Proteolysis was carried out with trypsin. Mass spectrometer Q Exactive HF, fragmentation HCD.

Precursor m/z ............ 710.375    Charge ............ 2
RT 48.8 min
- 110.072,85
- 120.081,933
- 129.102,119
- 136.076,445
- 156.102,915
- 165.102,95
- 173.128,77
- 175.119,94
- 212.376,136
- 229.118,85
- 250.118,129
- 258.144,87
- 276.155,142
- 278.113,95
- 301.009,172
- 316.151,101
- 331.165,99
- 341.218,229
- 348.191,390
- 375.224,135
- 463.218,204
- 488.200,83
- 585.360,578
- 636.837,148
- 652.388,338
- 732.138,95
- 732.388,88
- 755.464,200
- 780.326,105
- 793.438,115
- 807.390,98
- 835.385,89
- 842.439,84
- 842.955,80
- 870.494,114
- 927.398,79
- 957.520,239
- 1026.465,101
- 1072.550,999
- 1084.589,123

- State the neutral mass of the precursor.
  It is 1418.735 Da, since (m/z − 1.00728) × 2 gives that value.

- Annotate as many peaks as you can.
  276.16  y2
375.22  y3
585.36  y5
755.46  y7
870.49  y8
957.52  y9
1072.55  y10
636.84  y11(2+)
348.19  b2
463.22  b3
835.39  b7
129.10  y1-H2O
258.14  y2-H2O
331.17  b2-NH3
807.39  a7
229.12  VE internal
316.15  K[Lactyl]D internal
120.08  immonium F

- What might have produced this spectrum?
  FK[Lactyl]DSDGLPLVEK
Certainty: 0.90